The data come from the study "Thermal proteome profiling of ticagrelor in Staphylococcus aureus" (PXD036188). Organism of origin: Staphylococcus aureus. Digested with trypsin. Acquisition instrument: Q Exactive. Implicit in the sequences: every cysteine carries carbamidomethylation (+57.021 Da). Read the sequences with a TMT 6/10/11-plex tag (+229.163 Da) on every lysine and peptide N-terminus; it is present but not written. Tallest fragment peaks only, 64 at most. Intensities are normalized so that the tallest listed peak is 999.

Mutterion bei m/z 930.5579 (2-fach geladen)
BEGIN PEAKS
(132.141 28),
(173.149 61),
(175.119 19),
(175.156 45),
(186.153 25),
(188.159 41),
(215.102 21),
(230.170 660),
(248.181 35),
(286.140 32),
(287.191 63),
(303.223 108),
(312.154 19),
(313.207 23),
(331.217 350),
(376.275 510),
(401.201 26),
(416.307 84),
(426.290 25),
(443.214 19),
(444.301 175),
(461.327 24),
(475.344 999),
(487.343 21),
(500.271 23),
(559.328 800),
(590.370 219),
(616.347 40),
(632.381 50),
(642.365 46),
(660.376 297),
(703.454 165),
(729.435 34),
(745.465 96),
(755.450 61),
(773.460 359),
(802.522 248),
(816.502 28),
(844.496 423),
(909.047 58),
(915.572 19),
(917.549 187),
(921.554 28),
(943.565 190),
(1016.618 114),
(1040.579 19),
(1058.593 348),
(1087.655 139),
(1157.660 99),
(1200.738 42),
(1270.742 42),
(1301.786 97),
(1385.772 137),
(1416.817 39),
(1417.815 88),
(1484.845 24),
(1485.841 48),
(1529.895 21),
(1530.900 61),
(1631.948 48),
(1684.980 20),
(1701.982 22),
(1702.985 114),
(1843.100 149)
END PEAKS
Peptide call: TIDTLAVDVLDVK, very high
PTMs: only the fixed ones | Calculated mass: 1859.1021 Da | Intensity explained: 87% | Backbone bonds with an ion: 12 of 12 | Measured neutral mass: 1859.101 Da | Residues whose order the peaks leave open: none
Fragment assignments: int VD = 215.10, tag ion = 230.17, int AVD = 286.14, a1 = 303.22, b1 = 331.22, y1 = 376.28, int DTLA = 401.20, a2 = 416.31, b2-H2O = 426.29, int DVLD = 443.21, b2 = 444.30, y2 = 475.34, b3 = 559.33, y3 = 590.37, a4 = 632.38, b4-H2O = 642.37, b4 = 660.38, y4 = 703.45, a5 = 745.47, b5-H2O = 755.45, b5 = 773.46, y5 = 802.52, a6 = 816.50, b6 = 844.50, a7 = 915.57, y6 = 917.55, p-H2O++ = 921.55, b7 = 943.57, y7 = 1016.62, b8-H2O = 1040.58, b8 = 1058.59, y8 = 1087.66, b9 = 1157.66, y9 = 1200.74, b10 = 1270.74, y10 = 1301.79, b11 = 1385.77, y11 = 1416.82, b12 = 1484.85, y12 = 1529.90